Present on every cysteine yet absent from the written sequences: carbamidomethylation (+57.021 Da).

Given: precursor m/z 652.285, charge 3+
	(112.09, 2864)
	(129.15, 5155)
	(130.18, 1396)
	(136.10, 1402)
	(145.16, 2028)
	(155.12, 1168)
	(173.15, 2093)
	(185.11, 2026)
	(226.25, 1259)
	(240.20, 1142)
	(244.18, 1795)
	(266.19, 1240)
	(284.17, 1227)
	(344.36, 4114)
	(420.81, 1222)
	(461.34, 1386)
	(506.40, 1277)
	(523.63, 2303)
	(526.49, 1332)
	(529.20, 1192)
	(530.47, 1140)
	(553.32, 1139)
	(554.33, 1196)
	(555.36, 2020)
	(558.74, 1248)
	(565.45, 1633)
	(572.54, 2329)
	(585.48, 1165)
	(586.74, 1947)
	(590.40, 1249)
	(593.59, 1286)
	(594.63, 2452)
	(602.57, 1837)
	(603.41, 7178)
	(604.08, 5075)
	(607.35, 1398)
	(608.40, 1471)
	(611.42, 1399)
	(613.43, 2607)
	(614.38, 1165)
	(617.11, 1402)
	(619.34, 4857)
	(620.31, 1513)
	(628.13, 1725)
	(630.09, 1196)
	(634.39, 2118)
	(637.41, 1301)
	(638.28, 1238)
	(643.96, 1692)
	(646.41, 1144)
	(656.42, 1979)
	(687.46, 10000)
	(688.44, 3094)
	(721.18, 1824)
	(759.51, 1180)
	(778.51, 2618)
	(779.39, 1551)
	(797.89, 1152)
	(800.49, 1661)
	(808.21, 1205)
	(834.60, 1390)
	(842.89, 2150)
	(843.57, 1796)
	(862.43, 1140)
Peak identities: [(145.16, "a2 or y2^2+"), (155.12, "b2-H2O"), (173.15, "b2"), (284.17, "b3-H2O"), (344.36, "y6^2+"), (461.34, "y4"), (590.40, "y5"), (593.59, "y10^2+"), (603.41, "b6"), (619.34, "parent-H3PO4^3+"), (634.39, "b12-H3PO4^2+"), (687.46, "y6"), (688.44, "y6 isotope"), (800.49, "y7")]
Peptide: ATEDEGS(ph)EQKIPEATNR (0.99)
Elemental formula: C75H124N23O36P
Bonds covered: 7 of 16
Organism: Homo sapiens
Order taken from the database: A1-T2, E3-G6, E8-K10, A14-R17

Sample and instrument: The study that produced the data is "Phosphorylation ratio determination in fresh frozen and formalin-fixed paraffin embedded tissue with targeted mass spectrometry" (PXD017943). This one is from Homo sapiens. Recorded for this sample: material: fresh frozen brain tissue; clinical group: normal brain. Note that the instrument was Orbitrap Fusion Lumos. Fragment masses are of low resolution, good to about 0.5 m/z.